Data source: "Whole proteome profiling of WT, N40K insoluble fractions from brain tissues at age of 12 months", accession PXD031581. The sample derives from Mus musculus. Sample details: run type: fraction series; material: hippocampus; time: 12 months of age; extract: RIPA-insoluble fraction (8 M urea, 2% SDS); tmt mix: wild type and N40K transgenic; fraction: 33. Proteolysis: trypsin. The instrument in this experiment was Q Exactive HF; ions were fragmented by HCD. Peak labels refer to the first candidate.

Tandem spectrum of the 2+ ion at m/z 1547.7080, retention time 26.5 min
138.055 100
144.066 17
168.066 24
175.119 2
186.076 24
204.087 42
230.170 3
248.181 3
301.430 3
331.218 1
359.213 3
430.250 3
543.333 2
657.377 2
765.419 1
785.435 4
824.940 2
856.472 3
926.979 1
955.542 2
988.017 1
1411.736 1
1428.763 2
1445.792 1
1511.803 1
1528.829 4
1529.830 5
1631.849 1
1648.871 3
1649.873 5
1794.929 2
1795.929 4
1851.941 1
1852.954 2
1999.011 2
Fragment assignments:
ion	m/z
y1 +R	175.119
b1 +[+229.1629]-E	359.213
b2 +A	430.250
b3 +L	543.333
b4 +N	657.377
b5 +Q	785.435
b6 +A	856.472
b7 +V	955.542
a1	331.218
HexNAc fragment	138.055
HexNAc fragment	144.066
HexNAc-2H2O	168.066
HexNAc-H2O	186.076
HexNAc	204.087
Y1++	824.940
Y0	1445.792
Y1	1648.871
Y1+Fuc	1794.929
Y2	1851.941
intact tag	230.170
Y1 M+1	1649.873
Y1+Fuc M+1	1795.929
Y2 M+1	1852.954
Interpretation: [+229.1629]-EALNQAVN[+1647.6132]TTR isolated at M+1
Posterior probability: 0.90
Modifications: a TMT 6/10/11-plex tag on the N-terminus and an N-glycan of composition HexNAc5Hex3Fuc1 on N8
Bond coverage: 8 of 10
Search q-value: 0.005